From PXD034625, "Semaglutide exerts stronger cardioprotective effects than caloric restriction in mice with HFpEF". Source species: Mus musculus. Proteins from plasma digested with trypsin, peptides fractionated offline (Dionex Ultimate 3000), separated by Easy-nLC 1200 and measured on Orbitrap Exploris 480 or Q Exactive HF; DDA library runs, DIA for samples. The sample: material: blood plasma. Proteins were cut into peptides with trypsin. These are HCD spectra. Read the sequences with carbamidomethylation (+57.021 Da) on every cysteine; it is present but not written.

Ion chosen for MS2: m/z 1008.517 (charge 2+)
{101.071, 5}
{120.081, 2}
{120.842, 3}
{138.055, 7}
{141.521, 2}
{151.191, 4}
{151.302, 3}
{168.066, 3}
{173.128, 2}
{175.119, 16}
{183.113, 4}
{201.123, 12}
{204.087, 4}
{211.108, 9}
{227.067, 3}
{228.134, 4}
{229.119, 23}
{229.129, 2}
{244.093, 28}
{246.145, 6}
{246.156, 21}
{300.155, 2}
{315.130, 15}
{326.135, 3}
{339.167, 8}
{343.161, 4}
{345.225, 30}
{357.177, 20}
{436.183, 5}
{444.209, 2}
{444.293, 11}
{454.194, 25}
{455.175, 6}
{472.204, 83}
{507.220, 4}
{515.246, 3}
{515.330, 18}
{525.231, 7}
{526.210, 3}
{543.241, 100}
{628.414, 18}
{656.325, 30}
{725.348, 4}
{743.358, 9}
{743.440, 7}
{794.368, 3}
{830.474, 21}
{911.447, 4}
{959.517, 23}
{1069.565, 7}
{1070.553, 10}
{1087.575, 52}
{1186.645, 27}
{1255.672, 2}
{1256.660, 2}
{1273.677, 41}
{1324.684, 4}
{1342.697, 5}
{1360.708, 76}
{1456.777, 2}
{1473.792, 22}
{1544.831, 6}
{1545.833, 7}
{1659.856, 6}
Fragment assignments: {"immonium Q": 101.071, "y1": 175.119, "a2": 201.123, "b2-18": 211.108, "VQ internal": 228.134, "b2": 229.119, "y2-17": 229.129, "QD internal": 244.093, "y2": 246.156, "DAL internal": 300.155, "QDA internal": 315.130, "b3-18": 339.167, "VQD internal": 343.161, "y3": 345.225, "b3": 357.177, "a4": 444.209, "y4": 444.293, "b4-18": 454.194, "b4-17": 455.175, "b4": 472.204, "a5": 515.246, "y5": 515.330, "b5-18": 525.231, "b5-17": 526.210, "b5": 543.241, "y6": 628.414, "b6": 656.325, "b7-18": 725.348, "b7": 743.358, "y7": 743.440, "y8": 830.474, "b9-18": 911.447, "y9": 959.517, "y10-18": 1069.565, "y10-17": 1070.553, "y10": 1087.575, "y11": 1186.645, "y12-18": 1255.672, "y12-17": 1256.660, "y12": 1273.677, "y13-18": 1342.697, "y13": 1360.708, "y14-17": 1456.777, "y14": 1473.792, "y15": 1544.831, "y15 13C": 1545.833, "y16": 1659.856}
Ranking:
1. [+27.9949]-TVQDALSSVQESDIAVVAR | 50%
2. T[+27.9949]VQDALSSVQESDIAVVAR | 30%
The fragments leave the site open.
Protein match: Apolipoprotein C-III (Apoc3, P33622) | Taxon: Mus musculus | Precursor neutral mass: 2015.019 Da